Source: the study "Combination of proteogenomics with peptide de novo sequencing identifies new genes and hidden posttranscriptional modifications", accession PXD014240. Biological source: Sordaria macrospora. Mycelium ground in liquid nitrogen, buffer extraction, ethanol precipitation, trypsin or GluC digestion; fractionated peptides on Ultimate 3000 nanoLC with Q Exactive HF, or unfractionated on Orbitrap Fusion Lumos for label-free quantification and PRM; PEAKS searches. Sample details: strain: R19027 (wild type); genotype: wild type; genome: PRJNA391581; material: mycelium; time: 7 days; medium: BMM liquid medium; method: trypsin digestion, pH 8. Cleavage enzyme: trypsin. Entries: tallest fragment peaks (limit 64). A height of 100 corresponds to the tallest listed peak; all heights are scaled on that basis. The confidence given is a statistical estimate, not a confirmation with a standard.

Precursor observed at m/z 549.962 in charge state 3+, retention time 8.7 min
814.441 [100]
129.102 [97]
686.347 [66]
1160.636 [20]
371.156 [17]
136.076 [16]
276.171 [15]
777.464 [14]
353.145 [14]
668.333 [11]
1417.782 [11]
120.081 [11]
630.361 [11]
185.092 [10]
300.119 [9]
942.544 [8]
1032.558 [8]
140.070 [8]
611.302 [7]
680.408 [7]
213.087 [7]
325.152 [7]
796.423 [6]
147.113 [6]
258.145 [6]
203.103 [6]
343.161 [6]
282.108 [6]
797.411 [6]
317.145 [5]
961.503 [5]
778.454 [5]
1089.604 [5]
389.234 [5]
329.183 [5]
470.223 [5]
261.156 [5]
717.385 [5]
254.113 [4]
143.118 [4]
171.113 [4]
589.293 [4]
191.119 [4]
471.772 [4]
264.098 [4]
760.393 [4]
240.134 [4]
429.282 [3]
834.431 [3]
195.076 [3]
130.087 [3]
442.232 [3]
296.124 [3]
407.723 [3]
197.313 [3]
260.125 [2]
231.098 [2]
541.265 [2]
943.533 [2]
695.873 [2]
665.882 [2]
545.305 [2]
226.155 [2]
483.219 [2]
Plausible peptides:
1. ETSAVAFKPSSNGPKK (fairly high)
Mods: none; Molecular formula: C72H118N20O24; Calculated mass: 1646.8628 Da; Intensity explained: 63%; Cleavages seen: 10 of 15; Residues whose order the peaks leave open: E1-T2, A4-V5, S11-N12, G13-K15
Assigned peaks:
- Imm-F, 120.081
- y1-H2O, 129.102
- y1-NH3, 130.087
- internal AV-CO, 143.118
- y1, 147.113
- internal AV, 171.113
- internal PS, 185.092
- a2, 203.103
- b2-H2O, 213.087
- internal KP, 226.155
- b2, 231.098
- internal SAV-H2O, 240.134
- internal SAV, 258.145
- internal TSA, 260.125
- internal FK, 276.171
- b3-H2O, 300.119
- internal SAVA, 329.183
- b4-H2O, 371.156
- y8(2+), 407.723
- y4, 429.282
- b5-H2O, 470.223
- y9(2+), 471.772
- b6-H2O, 541.265
- y10(2+), 545.305
- y6, 630.361
- y13(2+), 665.882
- y7, 717.385
- y8-H2O, 796.423
- y8-NH3, 797.411
- y8, 814.441
- b8, 834.431
- y9, 942.544
- y10, 1089.604
- y11, 1160.636
- y14, 1417.782